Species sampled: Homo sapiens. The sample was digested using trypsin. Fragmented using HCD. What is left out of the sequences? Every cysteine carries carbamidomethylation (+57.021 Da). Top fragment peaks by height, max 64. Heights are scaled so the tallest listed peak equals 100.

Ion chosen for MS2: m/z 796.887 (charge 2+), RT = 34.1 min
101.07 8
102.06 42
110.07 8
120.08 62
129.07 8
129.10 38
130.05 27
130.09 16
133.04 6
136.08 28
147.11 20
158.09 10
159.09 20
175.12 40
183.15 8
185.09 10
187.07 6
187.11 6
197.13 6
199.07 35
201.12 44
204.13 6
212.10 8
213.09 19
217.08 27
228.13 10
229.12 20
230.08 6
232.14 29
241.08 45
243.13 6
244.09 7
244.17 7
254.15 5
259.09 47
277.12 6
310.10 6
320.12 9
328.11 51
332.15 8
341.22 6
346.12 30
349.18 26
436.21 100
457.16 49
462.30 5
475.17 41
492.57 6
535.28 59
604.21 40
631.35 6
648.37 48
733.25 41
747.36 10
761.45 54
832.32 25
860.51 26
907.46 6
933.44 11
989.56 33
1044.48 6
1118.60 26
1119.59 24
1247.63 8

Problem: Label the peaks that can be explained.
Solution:
175.12 → y1
349.18 → y3
436.21 → y4
535.28 → y5
648.37 → y6
761.45 → y7
860.51 → y8
989.56 → y9
1118.60 → y10
1247.63 → y11
130.05 → b1
259.09 → b2
346.12 → b3
475.17 → b4
604.21 → b5
733.25 → b6
832.32 → b7
158.09 → y1-NH3
332.15 → y3-NH3
241.08 → b2-H2O
328.11 → b3-H2O
457.16 → b4-H2O
102.06 → a1
187.11 → internal VS
199.07 → internal ES-H2O
201.12 → internal EV-CO
217.08 → internal ES
229.12 → internal EV

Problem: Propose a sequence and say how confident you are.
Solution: (+42.01)-SESEEEVLLVSSSR, confident, 99%

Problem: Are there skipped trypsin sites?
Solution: Missed sites: 0.